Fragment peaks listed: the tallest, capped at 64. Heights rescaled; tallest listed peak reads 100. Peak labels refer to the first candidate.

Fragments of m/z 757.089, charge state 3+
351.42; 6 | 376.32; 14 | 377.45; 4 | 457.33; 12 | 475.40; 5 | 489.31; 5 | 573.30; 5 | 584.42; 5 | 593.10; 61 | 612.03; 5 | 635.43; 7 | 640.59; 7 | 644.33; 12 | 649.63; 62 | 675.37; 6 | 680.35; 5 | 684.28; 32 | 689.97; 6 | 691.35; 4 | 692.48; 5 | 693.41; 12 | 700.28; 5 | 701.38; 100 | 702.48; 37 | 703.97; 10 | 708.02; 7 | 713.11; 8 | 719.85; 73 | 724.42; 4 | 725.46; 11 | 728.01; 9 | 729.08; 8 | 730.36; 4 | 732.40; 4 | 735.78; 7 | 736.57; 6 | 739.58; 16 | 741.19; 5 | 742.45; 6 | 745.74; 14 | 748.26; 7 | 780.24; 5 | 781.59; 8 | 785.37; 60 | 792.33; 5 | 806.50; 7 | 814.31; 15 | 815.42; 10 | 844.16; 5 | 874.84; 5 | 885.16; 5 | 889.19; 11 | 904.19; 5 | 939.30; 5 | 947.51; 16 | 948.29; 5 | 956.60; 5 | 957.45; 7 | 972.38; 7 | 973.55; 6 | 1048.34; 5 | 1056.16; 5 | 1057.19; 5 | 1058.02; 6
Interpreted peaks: 376.32 y1, 489.31 y2, 701.38 y4, 814.31 y5, 745.74 y11 2+, 457.33 b2, 593.10 b8 2+, 649.63 b9 2+, 785.37 b12 2+, 947.51 b15 2+, 377.45 y1 isotope, 702.48 y4 isotope, 815.42 y5 isotope
Best hit: [+229.1629]-NLPPEEQM[+15.9949]ISALPDIK[+229.1629] [99%]
Molecular formula: C95[13C]8H171N21[15N]2O31S
Theoretical neutral mass: 2268.2441 Da
Cleavages seen: 8 of 15
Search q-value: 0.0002
Species: Homo sapiens
Neutral mass: 2268.245 Da

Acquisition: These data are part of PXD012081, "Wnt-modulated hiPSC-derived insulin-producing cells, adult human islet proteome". Species of origin: Homo sapiens. Sample details: run type: fraction series; material: hiPSC-derived pancreatic endocrine cells and adult pancreatic islets (mixed in TMT pool); extract: basic pH reversed-phase peptide fraction. The enzyme used for digestion was trypsin. Spectra were recorded on Orbitrap Fusion using CID fragmentation. Fragment tolerance: 0.5 m/z.